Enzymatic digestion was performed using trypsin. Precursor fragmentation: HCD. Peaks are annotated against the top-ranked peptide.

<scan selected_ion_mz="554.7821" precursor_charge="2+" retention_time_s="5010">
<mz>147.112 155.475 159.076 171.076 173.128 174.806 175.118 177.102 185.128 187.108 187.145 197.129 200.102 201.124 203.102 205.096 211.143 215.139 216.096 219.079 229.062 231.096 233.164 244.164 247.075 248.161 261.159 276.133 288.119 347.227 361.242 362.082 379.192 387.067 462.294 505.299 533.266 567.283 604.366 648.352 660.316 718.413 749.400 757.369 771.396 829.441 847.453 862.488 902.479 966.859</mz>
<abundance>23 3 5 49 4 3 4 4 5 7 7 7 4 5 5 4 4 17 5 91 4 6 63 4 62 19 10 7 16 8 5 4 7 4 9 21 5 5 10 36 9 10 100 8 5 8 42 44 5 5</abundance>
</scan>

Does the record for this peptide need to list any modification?
No, there is none to report.

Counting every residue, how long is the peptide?
A total of 10 residues.

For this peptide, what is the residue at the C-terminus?
K, lysine.

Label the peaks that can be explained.
147.112 is y1 +K; 248.161 is y2 +T; 361.242 is y3 +L; 462.294 is y4 +T; 648.352 is y6 +GE; 749.400 is y7 +T; 862.488 is y8 +I; 247.075 is b2 +DM; 229.062 is b2-H2O; 219.079 is a2; 159.076 is internal TG; 187.145 is internal IT-CO; 197.129 is internal IT-H2O; 203.102 is internal ET-CO; 215.139 is internal IT; 231.096 is internal ET; 288.119 is internal TGE

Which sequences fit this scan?
DMITGETLTK, 99%

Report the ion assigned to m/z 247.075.
Identity of m/z 247.075: b2 - the first 2 residues (DM), charge 1+.

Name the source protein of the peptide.
Isoleucine--tRNA ligase (ileS, Q6MKX0, Bdellovibrio bacteriovorus), residues 1012 to 1021.

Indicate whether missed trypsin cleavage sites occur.
No missed sites.